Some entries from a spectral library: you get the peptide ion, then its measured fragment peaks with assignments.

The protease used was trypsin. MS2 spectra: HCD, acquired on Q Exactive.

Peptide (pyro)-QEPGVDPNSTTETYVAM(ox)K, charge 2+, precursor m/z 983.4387
155.081 ... 12
175.119 ... 12
226.155 ... 39
254.149 ... 9 "internal-PGV"
294.148 ... 11 "y2"
365.185 ... 23 "y3"
369.177 ... 100 "internal-PGVD"
395.157 ... 11 "b4"
464.253 ... 12 "y4"
466.229 ... 11 "internal-PGVDP"
560.316 ... 10
679.315 ... 13 "y12^2+"
688.372 ... 11
728.350 ... 9
798.388 ... 10
798.887 ... 11
831.403 ... 17 "y16-64^2+"
845.902 ... 11
855.406 ... 16
863.402 ... 54 "y16^2+"
909.866 ... 14
958.459 ... 10 "y8"
965.428 ... 13
974.434 ... 9 "p-18^2+"
974.905 ... 8
975.416 ... 19
977.445 ... 10
1059.501 ... 9 "y9"
1090.541 ... 15
1211.597 ... 15
1293.637 ... 16 "y12-64"
1314.708 ... 15
1315.690 ... 9
1357.629 ... 44 "y12"
1408.657 ... 9 "y13-64"
1472.650 ... 26 "y13"
1563.598 ... 9
1595.745 ... 10
1596.751 ... 14
1721.691 ... 8
Certainty: almost certain, 99%

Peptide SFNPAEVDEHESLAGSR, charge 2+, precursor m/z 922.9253
175.119 ... 6 "y1"
207.113 ... 15 "a2"
235.108 ... 13 "b2"
298.139 ... 11 "internal-PAE"
319.172 ... 8 "y3"
349.150 ... 10 "b3"
390.211 ... 8 "y4"
495.254 ... 6
512.230 ... 5
518.224 ... 7
590.324 ... 12 "y6"
643.809 ... 13
646.280 ... 10 "b6"
664.808 ... 5 "y12^2+"
675.341 ... 40
700.324 ... 6 "y13^2+"
706.339 ... 6
719.366 ... 9 "y7"
739.845 ... 8 "y14-18^2+"
745.348 ... 6 "b7"
748.852 ... 100 "y14^2+"
774.415 ... 5
805.873 ... 32 "y15^2+"
831.432 ... 28
856.428 ... 15 "y8"
858.389 ... 5
879.514 ... 6
884.894 ... 12
913.914 ... 7 "p-18^2+"
914.418 ... 18 "p-17^2+"
944.519 ... 12
985.467 ... 13 "y9"
1015.552 ... 8
1100.494 ... 32 "y10"
1199.565 ... 29 "y11"
1246.646 ... 6
1328.606 ... 17 "y12"
1399.649 ... 6 "y13"
1479.743 ... 27
1496.695 ... 27 "y14"
Certainty: almost certain, 99%